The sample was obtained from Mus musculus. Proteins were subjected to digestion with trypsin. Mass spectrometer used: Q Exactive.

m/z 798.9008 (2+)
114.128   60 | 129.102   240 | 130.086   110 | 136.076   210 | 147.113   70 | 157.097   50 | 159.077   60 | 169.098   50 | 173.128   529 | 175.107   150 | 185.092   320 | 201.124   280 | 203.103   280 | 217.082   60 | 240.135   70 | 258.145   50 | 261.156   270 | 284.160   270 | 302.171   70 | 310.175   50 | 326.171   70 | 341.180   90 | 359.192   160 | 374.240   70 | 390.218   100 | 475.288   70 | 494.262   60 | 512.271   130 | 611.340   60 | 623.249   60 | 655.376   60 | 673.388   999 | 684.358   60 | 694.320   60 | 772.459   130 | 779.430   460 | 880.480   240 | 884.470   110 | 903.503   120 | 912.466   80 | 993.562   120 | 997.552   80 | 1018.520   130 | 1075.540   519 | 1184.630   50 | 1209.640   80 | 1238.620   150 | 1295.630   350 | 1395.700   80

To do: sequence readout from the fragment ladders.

The precursor has m/z 798.9008 and charge 2+, which gives a neutral mass of 1595.787 Da.

The y-ion series, read from the C-terminus, with a start of 19.018 (water plus a proton):
y1 147.113: +128.095 = K
y ion 261.156: +114.043 = tentatively N, or G + G
y ion 374.240: +113.084 = L/I
y ion 475.288: +101.048 = T
y ion 673.388: +198.100 = a gap that may be P + T (this step gives no order)
y ion 772.459: +99.071 = V
y ion 903.503: +131.044 = M
y ion 1018.520: +115.017 = D
y ion 1075.540: +57.020 = G
y ion 1238.620: +163.080 = Y
y ion 1295.630: +57.010 = G
The whole peptide (MH+) lies 301.16 above the last y ion, matching residues not identified by this step

b ions read from the N-terminal end; the starting point is a proton (1.007):
b2 203.103: +202.096 = a gap that may be A + M, or C + V, or T + T (this step gives no order)
b3 302.171: +99.068 = V
b4 359.192: +57.021 = G

Sequence with mass gaps: <202.096>VGYGDMV<198.100>TL<114.043>K. L is written for L/I.

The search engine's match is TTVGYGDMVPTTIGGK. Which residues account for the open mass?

202.096: TT, 202.095 by calculation
198.100: PT, 198.100 by calculation
114.043: GG, 114.043 by calculation
The peptide's calculated mass is 1595.787 Da.

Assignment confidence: 99%
Peaks accounted for: [(147.11, "y1"), (261.16, "y3"), (374.24, "y4"), (475.29, "y5"), (673.39, "y7"), (772.46, "y8"), (903.50, "y9"), (1018.52, "y10"), (1075.54, "y11"), (1238.62, "y12"), (1295.63, "y13"), (203.10, "b2"), (302.17, "b3"), (359.19, "b4"), (129.10, "y1-H2O"), (130.09, "y1-NH3"), (655.38, "y7-H2O"), (185.09, "b2-H2O"), (284.16, "b3-H2O"), (341.18, "b4-H2O"), (175.11, "a2"), (157.10, "VG internal"), (173.13, "TV-CO internal"), (201.12, "TV internal"), (240.14, "TVG-H2O internal"), (258.15, "TVG internal"), (136.08, "Y immonium")]